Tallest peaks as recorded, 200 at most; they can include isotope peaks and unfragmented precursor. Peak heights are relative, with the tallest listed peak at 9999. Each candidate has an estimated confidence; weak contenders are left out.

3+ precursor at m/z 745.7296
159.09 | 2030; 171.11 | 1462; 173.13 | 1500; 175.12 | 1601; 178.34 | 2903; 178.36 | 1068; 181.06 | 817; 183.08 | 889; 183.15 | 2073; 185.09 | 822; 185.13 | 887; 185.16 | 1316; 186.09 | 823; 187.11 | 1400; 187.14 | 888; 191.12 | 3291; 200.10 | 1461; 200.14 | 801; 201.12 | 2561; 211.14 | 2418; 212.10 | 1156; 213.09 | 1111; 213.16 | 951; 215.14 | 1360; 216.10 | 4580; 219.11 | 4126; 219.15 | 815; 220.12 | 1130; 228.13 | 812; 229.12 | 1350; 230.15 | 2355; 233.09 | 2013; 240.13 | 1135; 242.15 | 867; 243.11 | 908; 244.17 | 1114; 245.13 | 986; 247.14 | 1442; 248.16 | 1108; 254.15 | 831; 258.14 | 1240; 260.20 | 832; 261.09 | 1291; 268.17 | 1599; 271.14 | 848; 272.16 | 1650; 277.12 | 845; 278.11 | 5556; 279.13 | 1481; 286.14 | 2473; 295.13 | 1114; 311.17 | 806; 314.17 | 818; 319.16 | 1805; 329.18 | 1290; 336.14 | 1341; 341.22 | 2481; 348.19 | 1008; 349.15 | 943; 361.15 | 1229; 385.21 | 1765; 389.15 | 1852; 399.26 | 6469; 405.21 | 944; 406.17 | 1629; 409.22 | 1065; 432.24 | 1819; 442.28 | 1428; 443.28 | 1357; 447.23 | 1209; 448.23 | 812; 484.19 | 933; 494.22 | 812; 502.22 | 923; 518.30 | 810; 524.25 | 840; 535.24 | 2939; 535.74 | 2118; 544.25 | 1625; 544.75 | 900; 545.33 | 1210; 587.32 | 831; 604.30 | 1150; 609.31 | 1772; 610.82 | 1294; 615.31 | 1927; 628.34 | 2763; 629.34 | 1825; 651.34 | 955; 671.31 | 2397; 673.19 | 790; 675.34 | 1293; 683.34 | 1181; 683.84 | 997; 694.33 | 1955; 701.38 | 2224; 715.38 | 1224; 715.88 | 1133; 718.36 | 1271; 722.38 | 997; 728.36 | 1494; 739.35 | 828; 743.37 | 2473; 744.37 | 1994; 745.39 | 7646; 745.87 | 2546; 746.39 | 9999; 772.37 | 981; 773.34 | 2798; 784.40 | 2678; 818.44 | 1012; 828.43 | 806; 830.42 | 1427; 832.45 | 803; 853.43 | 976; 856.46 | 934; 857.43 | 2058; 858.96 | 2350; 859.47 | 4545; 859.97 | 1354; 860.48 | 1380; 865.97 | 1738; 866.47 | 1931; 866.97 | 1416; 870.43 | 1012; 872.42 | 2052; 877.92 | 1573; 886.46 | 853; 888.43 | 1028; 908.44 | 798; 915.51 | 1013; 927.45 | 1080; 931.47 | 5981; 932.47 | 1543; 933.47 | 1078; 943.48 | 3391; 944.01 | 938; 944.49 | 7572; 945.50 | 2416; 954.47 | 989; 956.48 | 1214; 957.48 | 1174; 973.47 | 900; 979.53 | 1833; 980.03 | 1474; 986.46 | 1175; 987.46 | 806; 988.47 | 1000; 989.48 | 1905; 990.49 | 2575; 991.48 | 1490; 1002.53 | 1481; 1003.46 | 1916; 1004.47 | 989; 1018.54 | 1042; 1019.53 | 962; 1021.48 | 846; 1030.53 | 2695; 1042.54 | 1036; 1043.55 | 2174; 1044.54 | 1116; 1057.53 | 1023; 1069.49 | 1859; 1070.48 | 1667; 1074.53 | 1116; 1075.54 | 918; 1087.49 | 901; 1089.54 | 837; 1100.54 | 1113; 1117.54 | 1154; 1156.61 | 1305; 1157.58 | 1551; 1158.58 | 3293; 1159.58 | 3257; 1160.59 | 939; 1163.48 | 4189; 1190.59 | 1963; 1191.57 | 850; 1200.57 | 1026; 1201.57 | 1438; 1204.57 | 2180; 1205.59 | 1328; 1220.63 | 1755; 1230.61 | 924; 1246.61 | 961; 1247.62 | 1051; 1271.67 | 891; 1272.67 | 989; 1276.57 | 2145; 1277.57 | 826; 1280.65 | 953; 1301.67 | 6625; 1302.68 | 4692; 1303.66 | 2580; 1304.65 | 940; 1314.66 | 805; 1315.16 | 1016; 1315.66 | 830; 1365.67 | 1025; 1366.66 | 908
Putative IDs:
1) YNAGISVTKPDAC(cam)LSIILGDK - 90%
Mods: carbamidomethylation on C13
Chemical formula: C98H163N25O32S
Calculated monoisotopic mass: 2234.1617 Da
Precursor error: +2.4 ppm
Matched intensity: 14%
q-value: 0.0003
Precursor neutral mass: 2234.167 Da
Residues the ladder does not order: Y1-N2, S6-T8, P10-A12, C13-I16, G19-K21
Ions assigned: 261.09 = b2-NH3; 278.11 = b2; 319.16 = y3; 349.15 = b3; 389.15 = b4-NH3; 406.17 = b4; 432.24 = y4; 545.33 = y5; 609.31 = b12^2; 651.34 = y12^2; 715.38 = y13^2; 715.88 = y13^2 iso1; 858.96 = y16^2; 859.47 = y16^2 iso1; 859.97 = y16^2 iso2; 915.51 = y17^2; 944.01 = y18^2; 979.53 = y19^2; 980.03 = y19^2 iso1; 1200.57 = b12-NH3; 1201.57 = b12-NH3 iso1; 1301.67 = y12; 1302.68 = y12 iso1

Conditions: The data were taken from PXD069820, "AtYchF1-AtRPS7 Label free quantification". Taxonomy: Arabidopsis thaliana. Sample conditions: material: whole seedlings; time: 11 days old. The proteins underwent trypsin digestion. Instrument used: Orbitrap Fusion Lumos. Fragmentation used: HCD.